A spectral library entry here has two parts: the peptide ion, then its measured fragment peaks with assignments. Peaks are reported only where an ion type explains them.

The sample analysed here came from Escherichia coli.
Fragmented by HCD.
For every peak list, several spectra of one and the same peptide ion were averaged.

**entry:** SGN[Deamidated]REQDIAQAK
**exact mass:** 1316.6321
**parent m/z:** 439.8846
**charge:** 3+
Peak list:
1. [101.071,14] <Imm-Q>
2. [102.055,21] <Imm-E>
3. [117.066,32] <a2>
4. [129.102,68] <y1-H2O>
5. [130.086,21] <y1-NH3>
6. [145.061,30] <b2>
7. [147.113,42] <y1>
8. [218.150,32] <y2>
9. [417.247,34] <y4>
10. [529.783,16] <y9(2+)>
11. [530.331,14] <y5>
12. [587.294,91] <y10(2+)>
13. [615.807,100] <y11(2+)>
14. [788.318,21] <b7>
Confidence: 99%

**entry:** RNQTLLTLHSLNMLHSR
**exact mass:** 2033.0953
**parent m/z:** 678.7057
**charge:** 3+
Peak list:
1. [175.119,65] <y1>
2. [512.293,29] <y4>
3. [538.774,36] <y9-H2O(2+)>
4. [613.338,29] <b5>
5. [673.032,49] <precursor-NH3(3+)>
6. [757.376,50] <y6>
7. [809.459,31] <b7-H2O>
8. [827.473,40] <b7>
9. [870.463,29] <y7>
10. [940.555,70] <b8>
11. [957.491,100] <y8>
12. [1094.533,26] <y9>
13. [1095.545,28] <y9+i>
Confidence: 99%